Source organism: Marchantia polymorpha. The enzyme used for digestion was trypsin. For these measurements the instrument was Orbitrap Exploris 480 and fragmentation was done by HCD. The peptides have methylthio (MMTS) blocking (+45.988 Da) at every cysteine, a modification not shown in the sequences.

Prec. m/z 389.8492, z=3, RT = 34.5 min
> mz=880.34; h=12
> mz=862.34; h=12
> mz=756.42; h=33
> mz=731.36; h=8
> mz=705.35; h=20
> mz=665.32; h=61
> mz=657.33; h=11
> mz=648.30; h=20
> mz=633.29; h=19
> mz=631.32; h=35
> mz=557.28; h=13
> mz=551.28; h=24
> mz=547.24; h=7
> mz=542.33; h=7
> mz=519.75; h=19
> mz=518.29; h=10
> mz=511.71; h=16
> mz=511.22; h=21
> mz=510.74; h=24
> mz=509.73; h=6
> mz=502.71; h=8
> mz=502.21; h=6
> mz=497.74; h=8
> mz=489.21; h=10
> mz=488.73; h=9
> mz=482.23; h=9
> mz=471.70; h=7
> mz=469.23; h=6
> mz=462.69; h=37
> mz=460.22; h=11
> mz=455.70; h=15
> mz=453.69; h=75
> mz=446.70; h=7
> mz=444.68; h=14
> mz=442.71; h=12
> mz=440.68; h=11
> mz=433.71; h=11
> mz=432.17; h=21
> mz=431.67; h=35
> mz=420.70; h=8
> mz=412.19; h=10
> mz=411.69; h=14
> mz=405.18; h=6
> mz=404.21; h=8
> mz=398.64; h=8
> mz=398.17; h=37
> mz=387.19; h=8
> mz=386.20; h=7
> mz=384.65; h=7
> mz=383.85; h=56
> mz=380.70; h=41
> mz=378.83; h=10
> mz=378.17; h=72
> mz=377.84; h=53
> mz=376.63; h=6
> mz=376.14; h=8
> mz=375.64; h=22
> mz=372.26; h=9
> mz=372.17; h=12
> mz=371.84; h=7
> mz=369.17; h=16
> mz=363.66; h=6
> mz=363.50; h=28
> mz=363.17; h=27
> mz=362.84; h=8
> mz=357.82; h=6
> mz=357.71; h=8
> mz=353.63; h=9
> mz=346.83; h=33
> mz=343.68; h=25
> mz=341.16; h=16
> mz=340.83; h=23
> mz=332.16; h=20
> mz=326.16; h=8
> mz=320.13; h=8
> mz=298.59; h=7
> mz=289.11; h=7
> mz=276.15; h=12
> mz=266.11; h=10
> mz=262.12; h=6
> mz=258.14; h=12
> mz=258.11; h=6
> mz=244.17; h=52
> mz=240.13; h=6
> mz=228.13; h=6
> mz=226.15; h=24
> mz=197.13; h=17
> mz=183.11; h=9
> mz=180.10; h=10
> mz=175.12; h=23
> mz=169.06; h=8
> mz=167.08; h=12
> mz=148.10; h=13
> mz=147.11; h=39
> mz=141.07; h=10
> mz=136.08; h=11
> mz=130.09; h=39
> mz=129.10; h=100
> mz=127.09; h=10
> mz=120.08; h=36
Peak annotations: {"147.11": "y1", "244.17": "y2", "372.26": "y3", "442.71": "y7^2", "519.75": "y9^2", "346.83": "y9^3", "462.69": "b8^2", "511.22": "b9^2", "129.10": "y1-H2O", "130.09": "y1-NH3", "226.15": "y2-H2O", "433.71": "y7-H2O^2", "510.74": "y9-H2O^2", "169.06": "b2-H2O", "266.11": "b3-H2O", "363.17": "b4-H2O", "453.69": "b8-H2O^2", "502.21": "b9-H2O^2", "502.71": "b9-NH3^2", "383.85": "prec-H2O^3", "120.08": "immonium F"}
Candidate: EGPPTFEKPK plus a calcium ion in place of two protons (+37.947 Da), site not determined, probability 90%
Observed mass: 1166.526 Da